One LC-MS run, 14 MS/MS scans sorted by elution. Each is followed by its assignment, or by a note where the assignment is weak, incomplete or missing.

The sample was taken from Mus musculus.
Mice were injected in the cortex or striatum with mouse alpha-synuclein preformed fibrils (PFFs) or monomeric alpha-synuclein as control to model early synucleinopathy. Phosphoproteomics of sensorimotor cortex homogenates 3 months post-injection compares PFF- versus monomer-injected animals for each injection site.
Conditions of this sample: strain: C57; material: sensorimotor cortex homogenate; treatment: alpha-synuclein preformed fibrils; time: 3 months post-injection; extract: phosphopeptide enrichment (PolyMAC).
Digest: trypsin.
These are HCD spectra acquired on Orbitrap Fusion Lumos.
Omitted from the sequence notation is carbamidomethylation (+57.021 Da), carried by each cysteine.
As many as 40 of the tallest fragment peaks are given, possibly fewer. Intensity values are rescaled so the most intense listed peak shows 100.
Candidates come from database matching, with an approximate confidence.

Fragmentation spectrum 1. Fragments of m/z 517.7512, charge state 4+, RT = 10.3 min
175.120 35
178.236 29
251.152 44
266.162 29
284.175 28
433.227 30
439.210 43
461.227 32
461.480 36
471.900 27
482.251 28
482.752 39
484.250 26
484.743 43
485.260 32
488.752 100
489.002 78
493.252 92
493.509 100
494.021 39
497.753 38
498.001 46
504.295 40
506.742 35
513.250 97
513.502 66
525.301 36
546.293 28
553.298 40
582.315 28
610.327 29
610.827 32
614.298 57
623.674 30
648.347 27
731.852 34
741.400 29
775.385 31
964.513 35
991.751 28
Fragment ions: 175.120 y1; 504.295 y4; 482.251 y8^2; 546.293 y9^2; 610.827 y10^2; 266.162 b2; 513.250 precursor-NH3^4; 482.752 y8^2 isotope; 513.502 precursor-NH3^4 isotope
Call: KHIEDS(+79.97)GEKPNTFSNKR with an M+1 precursor - favoured
Measured neutral mass: 2066.976 Da (M+1 peak)

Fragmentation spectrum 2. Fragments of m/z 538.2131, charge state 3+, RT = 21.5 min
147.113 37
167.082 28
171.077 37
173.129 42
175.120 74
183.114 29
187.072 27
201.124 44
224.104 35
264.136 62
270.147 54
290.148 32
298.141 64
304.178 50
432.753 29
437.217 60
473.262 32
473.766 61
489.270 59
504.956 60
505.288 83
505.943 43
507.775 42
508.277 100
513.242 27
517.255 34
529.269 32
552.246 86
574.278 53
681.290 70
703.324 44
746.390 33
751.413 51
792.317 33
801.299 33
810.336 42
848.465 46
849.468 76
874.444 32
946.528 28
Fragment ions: 175.120 y1; 290.148 y2; 437.217 y3; 552.246 y4; 681.290 y5; 810.336 y6; 304.178 b2; 801.299 b7; 792.317 y6-H2O; 517.255 b5-H3PO4; 574.278 b6-H3PO4; 703.324 b7-H3PO4
Call: RFS(+79.97)SGGEEEDFDR with an M+2 precursor - uncertain; alternatively RFSS(+79.97)GGEEEDFDR with an M+2 precursor - uncertain
Too few site-determining ions to place the modification firmly.
Protein match: Actin-binding LIM protein 3 (Ablim3, Q69ZX8)
Residues: 500-512
Measured neutral mass: 1611.617 Da (M+2 peak)

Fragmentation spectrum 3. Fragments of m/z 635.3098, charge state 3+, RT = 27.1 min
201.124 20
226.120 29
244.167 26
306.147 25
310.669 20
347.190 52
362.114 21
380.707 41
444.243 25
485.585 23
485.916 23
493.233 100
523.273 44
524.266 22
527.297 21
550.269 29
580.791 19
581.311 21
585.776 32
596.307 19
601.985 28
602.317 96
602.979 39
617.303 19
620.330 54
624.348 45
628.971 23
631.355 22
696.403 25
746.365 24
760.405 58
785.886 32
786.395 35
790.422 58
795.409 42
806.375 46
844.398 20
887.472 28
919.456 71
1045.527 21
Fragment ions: 527.297 y5; 624.348 y6; 493.233 y9^2; 806.375 b6; 919.456 b7; 347.190 y7-H3PO4^2; 790.422 y8-H3PO4; 887.472 y9-H3PO4; 444.243 y9-H3PO4^2; 362.114 internal PPS(+79.97)
Call: KYQEQELPPS(+79.97)PPSAPR - probable
Modifications: phosphorylation on S10
Measured neutral mass: 1902.908 Da

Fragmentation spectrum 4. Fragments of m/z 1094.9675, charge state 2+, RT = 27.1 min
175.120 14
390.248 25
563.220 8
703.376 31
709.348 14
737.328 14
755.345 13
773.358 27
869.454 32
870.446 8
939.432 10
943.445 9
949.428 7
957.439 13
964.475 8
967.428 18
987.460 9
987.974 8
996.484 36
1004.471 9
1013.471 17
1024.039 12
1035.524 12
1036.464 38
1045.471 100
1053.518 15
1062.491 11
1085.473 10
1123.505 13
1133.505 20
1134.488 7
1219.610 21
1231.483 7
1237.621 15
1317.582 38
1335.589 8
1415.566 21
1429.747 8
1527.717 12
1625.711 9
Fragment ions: 175.120 y1; 390.248 y3; 703.376 y6; 967.428 y8; 1231.483 y10; 1415.566 y12; 1625.711 y14; 563.220 b6; 773.358 b8; 957.439 b10; 869.454 y8-H3PO4; 1133.505 y10-H3PO4; 1317.582 y12-H3PO4; 1527.717 y14-H3PO4; 943.445 y18-H3PO4^2; 755.345 b8-H2O; 939.432 b10-H2O; 1123.505 b12-H3PO4; 1045.471 precursor-H3PO4^2
Call: M(+15.99)GPSSSPIPSPS(+79.97)PS(+79.97)PTDSKR with an M+1 precursor - probable
Modifications: oxidation on M1, phosphorylation on S12 and phosphorylation on S14
Protein match: Protein kinase C gamma type (Prkcg, P63318)
Residues: 317-336
Measured neutral mass: 2187.920 Da (M+1 peak)

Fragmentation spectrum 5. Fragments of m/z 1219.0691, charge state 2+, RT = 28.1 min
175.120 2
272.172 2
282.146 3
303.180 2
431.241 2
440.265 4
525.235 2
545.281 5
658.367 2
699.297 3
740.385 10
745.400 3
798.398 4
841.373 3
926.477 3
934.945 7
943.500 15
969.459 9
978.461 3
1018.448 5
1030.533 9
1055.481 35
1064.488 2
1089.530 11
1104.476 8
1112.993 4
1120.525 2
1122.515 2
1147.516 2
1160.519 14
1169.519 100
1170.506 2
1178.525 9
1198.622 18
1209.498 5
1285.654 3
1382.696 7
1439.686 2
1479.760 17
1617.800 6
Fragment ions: 175.120 y1; 303.180 y3; 431.241 y4; 545.281 y5; 658.367 y6; 745.400 y7; 943.500 y9; 1030.533 y10; 1198.622 y12; 1285.654 y13; 1479.760 y15; 740.385 y15^2; 1147.516 y23^2; 926.477 y9-NH3; 282.146 internal PPS
Call: AAPTTSSSSS(+79.97)PPSPASPTSLNQGAR with an M+1 precursor - uncertain; alternatively AAPTTSSS(+79.97)SSPPSPASPTSLNQGAR with an M+1 precursor - outside chance; alternatively AAPTTSSSS(+79.97)SPPSPASPTSLNQGAR with an M+1 precursor - outside chance; alternatively AAPTTSS(+79.97)SSSPPSPASPTSLNQGAR with an M+1 precursor - outside chance
Too few site-determining ions to place the modification firmly.
Measured neutral mass: 2436.124 Da (M+1 peak)

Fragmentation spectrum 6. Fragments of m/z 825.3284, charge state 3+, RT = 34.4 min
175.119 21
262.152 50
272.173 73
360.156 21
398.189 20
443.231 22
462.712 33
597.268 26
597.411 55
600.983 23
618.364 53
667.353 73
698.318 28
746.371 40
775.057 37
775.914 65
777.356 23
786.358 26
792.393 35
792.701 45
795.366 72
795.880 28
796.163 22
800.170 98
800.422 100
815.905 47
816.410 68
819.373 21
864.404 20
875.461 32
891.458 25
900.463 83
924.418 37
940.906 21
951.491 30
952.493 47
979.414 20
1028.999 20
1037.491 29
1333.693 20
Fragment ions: 175.119 y1; 262.152 y2; 597.268 y5; 698.318 y6; 795.366 y7; 398.189 y7^2; 777.356 b7; 924.418 b8; 462.712 b8^2; 1037.491 b9; 360.156 y3-NH3; 864.404 y8-H3PO4; 979.414 y9-H3PO4; 940.906 y17-H3PO4^2
Call: GYHHPQGFLEDDDS(+79.97)PTGYDSR with an M+1 precursor - secure
Modifications: phosphorylation on S14
Protein match: Voltage-dependent L-type calcium channel subunit alpha-1D (Cacna1d, Q99246)
Residues: 1901-1921
Measured neutral mass: 2472.963 Da (M+1 peak)

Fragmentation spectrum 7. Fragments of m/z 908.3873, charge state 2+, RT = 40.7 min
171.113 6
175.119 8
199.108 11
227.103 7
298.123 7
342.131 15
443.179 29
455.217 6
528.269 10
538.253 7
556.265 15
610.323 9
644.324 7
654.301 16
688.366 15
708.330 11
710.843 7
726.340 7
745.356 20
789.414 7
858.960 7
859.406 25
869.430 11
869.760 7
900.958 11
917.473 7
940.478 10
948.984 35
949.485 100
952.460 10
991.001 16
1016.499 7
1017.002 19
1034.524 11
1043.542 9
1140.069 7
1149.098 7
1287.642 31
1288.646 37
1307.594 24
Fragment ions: 175.119 y1; 952.460 y8; 1307.594 y11; 654.301 y11^2; 710.843 y12^2; 745.356 y13-H3PO4^2; 298.123 b3-H3PO4; 859.406 precursor-H3PO4^2
Call: MPS(+79.97)IPEEPEHGDLER - probable
Modifications: phosphorylation on S3
Protein match: Striated muscle-specific serine/threonine-protein kinase (Speg, Q62407)
Residues: 1175-1189
Measured neutral mass: 1814.760 Da

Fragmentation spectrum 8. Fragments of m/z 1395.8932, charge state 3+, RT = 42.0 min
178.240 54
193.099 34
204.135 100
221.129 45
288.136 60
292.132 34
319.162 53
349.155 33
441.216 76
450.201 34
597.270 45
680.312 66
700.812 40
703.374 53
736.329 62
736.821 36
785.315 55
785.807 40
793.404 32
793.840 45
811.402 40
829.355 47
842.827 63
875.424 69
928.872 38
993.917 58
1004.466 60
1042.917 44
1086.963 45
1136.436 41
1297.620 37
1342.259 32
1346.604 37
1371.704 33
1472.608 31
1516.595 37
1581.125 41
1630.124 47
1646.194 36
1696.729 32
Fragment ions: 204.135 y2; 319.162 y3; 703.374 y6; 875.424 y8; 1004.466 y9; 597.270 b5; 811.402 b7; 785.315 y14-H3PO4^2; 842.827 y15-H3PO4^2; 928.872 y17-H3PO4^2; 1042.917 y20-H3PO4^2; 288.136 b3-H2O; 680.312 b6-H2O; 221.129 a2; 292.132 internal YQ; 450.201 internal TGYQ
Call: FTGYQTIQQQSSSETEGEGGNTADAS(+79.97)S(+79.97)EEEGDRVEDGK with an M+2 precursor - favoured; alternatively FTGYQTIQQQSSSETEGEGGNT(+79.97)ADASS(+79.97)EEEGDRVEDGK with an M+2 precursor - outside chance
Too few site-determining ions to place the modification firmly.
Measured neutral mass: 4184.658 Da (M+2 peak)

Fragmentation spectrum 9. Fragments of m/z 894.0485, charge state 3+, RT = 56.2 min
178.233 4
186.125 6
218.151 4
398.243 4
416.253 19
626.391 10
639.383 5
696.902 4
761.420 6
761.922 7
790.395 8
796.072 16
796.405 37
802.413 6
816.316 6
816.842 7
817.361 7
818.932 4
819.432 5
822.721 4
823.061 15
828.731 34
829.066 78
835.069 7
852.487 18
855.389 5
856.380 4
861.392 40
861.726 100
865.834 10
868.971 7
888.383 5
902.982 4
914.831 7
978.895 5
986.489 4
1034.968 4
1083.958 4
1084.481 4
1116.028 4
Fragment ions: 218.151 y2; 416.253 y4; 626.391 y6; 852.487 y8; 639.383 y12^2; 696.902 y13^2; 761.420 y14^2; 818.932 y15^2; 186.125 b2; 914.831 b15^2; 398.243 y4-H2O; 902.982 y17-H3PO4^2; 865.834 b15-H3PO4^2; 978.895 b17-H3PO4^2; 1083.958 b19-H3PO4^2; 861.392 precursor-H3PO4^3; 761.922 y14^2 isotope; 819.432 y15^2 isotope; 861.726 precursor-H3PO4^3 isotope
Call: KGS(+79.97)S(+79.97)EES(+79.97)VDEDRGLVPEPLPTAK - probable
Modifications: phosphorylation on S3, phosphorylation on S4 and phosphorylation on S7
Protein match: Ankyrin-2 (Ank2, Q8C8R3)
Residues: 1697-1719
Measured neutral mass: 2679.124 Da

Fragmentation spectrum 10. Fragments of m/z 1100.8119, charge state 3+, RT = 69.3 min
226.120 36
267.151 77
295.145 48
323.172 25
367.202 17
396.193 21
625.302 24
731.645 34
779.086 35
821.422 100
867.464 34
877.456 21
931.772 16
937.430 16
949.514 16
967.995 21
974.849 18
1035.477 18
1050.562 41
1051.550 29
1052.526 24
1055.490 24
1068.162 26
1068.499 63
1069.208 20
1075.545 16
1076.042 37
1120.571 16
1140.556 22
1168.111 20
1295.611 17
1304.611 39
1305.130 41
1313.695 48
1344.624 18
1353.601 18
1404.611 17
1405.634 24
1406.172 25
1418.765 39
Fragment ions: 367.202 y3; 625.302 y6; 821.422 y8; 949.514 y9; 1050.562 y10; 295.145 b2; 396.193 b3; 1075.545 y21-H3PO4^2; 267.151 a2; 1076.042 y21-H3PO4^2 isotope
Call: FFTTGS(+79.97)DSESESSLS(+79.97)GEELVTKPVSGNYGK with an M+1 precursor - outside chance; alternatively FFTTGS(+79.97)DSESESS(+79.97)LSGEELVTKPVSGNYGK with an M+1 precursor - outside chance; alternatively FFTTGSDS(+79.97)ESESSLS(+79.97)GEELVTKPVSGNYGK with an M+1 precursor - outside chance; alternatively FFTTGS(+79.97)DSES(+79.97)ESSLSGEELVTKPVSGNYGK with an M+1 precursor - outside chance
Too few site-determining ions to place the modification firmly.
Measured neutral mass: 3299.414 Da (M+1 peak)

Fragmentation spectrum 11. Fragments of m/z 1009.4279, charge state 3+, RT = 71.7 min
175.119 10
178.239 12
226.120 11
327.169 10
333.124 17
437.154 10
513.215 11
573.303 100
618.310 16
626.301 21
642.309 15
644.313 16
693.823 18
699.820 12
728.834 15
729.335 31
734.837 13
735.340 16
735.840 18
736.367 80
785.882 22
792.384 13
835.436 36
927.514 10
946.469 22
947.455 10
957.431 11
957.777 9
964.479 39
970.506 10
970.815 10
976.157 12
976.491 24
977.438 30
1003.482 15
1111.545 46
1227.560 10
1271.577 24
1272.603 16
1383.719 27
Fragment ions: 175.119 y1; 573.303 y5; 736.367 y6; 835.436 y7; 964.479 y8; 1111.545 y9; 1271.577 y10; 333.124 b3; 644.313 b6; 946.469 y8-H2O; 947.455 y8-NH3; 977.438 y16-H3PO4^2; 513.215 b5-H2O; 626.301 b6-H2O; 437.154 internal CFE; 642.309 internal PTITND
Call: TACPTITNDPDCQS(+79.97)LCFEVYPETAR with an M+1 precursor - probable
Modifications: phosphorylation on S14
Measured neutral mass: 3025.262 Da (M+1 peak)

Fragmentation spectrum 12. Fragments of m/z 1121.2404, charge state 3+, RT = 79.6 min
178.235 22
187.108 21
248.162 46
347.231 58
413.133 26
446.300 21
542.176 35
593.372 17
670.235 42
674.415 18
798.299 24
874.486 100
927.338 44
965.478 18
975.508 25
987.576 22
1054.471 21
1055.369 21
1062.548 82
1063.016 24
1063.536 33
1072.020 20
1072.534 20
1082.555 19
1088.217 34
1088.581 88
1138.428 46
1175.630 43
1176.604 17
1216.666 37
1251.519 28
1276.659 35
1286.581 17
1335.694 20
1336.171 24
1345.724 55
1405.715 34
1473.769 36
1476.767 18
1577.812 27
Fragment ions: 248.162 y2; 347.231 y3; 975.508 y9; 1062.548 y10; 1175.630 y11; 1276.659 y12; 1405.715 y13; 1476.767 y14; 1577.812 y15; 1335.694 y26^2; 1176.604 y23-H2O^2; 593.372 b6-H3PO4; 1072.534 b10-H2O
Call: SLS(+79.97)PIIGKDVLTSTYGATAETLSTSTTTHVTK with an M+1 precursor - uncertain; alternatively S(+79.97)LSPIIGKDVLTSTYGATAETLSTSTTTHVTK with an M+1 precursor - outside chance
Too few site-determining ions to place the modification firmly.
Protein match: Band 4.1-like protein 1 (Epb41l1, Q9Z2H5)
Residues: 780-811
Measured neutral mass: 3360.699 Da (M+1 peak)

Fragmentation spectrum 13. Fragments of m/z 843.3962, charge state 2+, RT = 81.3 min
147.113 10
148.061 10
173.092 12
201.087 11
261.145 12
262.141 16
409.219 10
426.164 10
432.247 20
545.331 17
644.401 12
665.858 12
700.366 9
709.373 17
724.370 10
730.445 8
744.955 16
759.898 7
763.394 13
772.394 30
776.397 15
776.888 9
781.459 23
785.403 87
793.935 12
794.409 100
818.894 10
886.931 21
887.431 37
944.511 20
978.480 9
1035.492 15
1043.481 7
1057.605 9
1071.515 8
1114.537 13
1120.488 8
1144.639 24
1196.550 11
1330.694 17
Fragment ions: 147.113 y1; 262.141 y2; 432.247 y4; 545.331 y5; 644.401 y6; 781.459 y7; 944.511 y8; 1057.605 y9; 1144.639 y10; 1330.694 y12; 665.858 y12^2; 709.373 y13^2; 759.898 y14^2; 700.366 y13-H2O^2; 1043.481 b10-H3PO4; 794.409 precursor-H3PO4^2
Call: S(+79.97)TSGESLYHVLGLDK - probable
Modifications: phosphorylation on S1
Protein match: DnaJ homolog subfamily C member 5 (Dnajc5, P60904)
Residues: 10-24
Measured neutral mass: 1684.778 Da

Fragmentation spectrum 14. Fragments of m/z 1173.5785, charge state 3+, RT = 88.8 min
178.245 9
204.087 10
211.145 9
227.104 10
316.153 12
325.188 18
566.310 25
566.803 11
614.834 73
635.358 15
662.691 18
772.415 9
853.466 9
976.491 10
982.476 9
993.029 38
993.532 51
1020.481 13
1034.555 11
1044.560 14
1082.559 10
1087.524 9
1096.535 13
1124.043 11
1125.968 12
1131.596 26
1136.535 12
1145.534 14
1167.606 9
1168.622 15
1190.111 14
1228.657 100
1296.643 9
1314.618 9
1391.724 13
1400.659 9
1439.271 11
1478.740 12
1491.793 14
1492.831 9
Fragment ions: 1034.555 y10; 1131.596 y11; 566.310 y11^2; 1228.657 y12; 614.834 y12^2; 1391.724 y13; 1478.740 y14; 982.476 b8; 1020.481 b18^2; 1145.534 b20^2; 1096.535 b20-H3PO4^2; 1136.535 b20-H2O^2; 211.145 internal PI; 316.153 internal VES
Call: ISKFS(+79.97)PIEEAKDVESDLASYPPPTVSSSLTSR with an M+1 precursor - uncertain; alternatively IS(+79.97)KFSPIEEAKDVESDLASYPPPTVSSSLTSR with an M+1 precursor - outside chance
Too few site-determining ions to place the modification firmly.
Measured neutral mass: 3517.714 Da (M+1 peak)